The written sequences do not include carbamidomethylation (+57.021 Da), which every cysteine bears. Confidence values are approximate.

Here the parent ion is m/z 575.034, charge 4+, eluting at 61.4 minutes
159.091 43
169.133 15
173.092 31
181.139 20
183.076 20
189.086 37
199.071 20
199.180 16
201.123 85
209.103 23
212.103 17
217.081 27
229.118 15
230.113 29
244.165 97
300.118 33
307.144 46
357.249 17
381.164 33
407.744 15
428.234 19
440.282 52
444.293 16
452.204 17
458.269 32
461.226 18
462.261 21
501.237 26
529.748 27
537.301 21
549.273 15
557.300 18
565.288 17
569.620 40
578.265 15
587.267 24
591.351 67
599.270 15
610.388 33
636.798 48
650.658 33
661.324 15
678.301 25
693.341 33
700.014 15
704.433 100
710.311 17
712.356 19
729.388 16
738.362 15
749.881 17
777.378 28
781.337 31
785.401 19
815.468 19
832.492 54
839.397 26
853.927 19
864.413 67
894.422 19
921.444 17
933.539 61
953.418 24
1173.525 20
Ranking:
1. EAFGWHAIIVDGHSVEELCK [0.99]
Elemental formula: C103H153N27O31S; Calculated monoisotopic mass: 2296.0947 Da; Taxon: Homo sapiens
Fragment annotation: y2 +CK 307.144, y4 +EL 549.273, y5 +E 678.301, y6 +V 777.378, y7 +S 864.413, y8^2 +H 501.237, y9^2 +G 529.748, y10 +D 1173.525, y10^2 587.267, y11^2 +V 636.798, y12^2 +I 693.341, y13^2 +I 749.881, y14^2 +A 785.401, y15^2 +H 853.927, y15^3 569.620, y17^3 +GW 650.658, y10-H2O^2 578.265, b2-H2O 183.076, b6-H2O 710.311, b7-H2O 781.337, b8-H2O 894.422, a2 173.092, internal GWH 381.164, internal GWHA 452.204, immonium W 159.091

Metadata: The material is from Homo sapiens. Experimental condition: strain: HCA2-hTert; material: primary fibroblasts; genotype: ATG7 knockout; treatment: heavy SILAC labeling (13C6 Arg, 13C6 Lys); time: 6 days of labeling; medium: SILAC MEM with 15% dialyzed FBS; setting: confluent quiescent culture. Fragmentation was carried out by HCD.